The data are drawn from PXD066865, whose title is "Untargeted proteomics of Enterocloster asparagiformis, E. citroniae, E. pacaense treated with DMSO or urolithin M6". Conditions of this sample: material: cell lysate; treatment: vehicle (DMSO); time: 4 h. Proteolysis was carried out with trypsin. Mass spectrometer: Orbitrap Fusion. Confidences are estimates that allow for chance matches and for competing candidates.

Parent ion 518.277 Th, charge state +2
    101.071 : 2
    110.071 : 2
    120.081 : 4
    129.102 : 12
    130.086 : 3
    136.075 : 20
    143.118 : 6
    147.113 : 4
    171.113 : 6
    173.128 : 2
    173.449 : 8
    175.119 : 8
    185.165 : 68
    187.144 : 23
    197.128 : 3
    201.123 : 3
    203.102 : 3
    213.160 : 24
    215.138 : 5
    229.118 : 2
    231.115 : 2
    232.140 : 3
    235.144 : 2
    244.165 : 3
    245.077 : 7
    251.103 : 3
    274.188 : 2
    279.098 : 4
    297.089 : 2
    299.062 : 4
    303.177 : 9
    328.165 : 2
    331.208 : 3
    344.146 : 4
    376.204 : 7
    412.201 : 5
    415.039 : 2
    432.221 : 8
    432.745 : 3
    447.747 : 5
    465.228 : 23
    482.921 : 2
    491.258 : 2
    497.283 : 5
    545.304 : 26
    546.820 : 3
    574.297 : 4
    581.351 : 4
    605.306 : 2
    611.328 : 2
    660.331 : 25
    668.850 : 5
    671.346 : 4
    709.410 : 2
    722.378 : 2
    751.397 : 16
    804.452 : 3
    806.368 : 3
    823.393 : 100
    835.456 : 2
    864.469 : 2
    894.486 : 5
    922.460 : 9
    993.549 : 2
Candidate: LVYDIEQR
Certainty: 0.99
Alternative assignments: nothing close
Modifications: none
Chemical formula: C46H74N12O15
Share of listed intensity explained: 59%
Bonds covered: 7 of 7
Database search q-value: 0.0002
Peak labels: imm(Q) at 101.07; imm(Y) at 136.08; y1 at 175.12; a2 at 185.17; int(DI-CO) at 201.12; b2 at 213.16; int(DI) at 229.12; int(YD-CO) at 251.10; int(YD) at 279.10; y2 at 303.18; y6++ at 412.20; y3 at 432.22; y4 at 545.30; y5 at 660.33; y6-NH3 at 806.37; y6 at 823.39; y7 at 922.46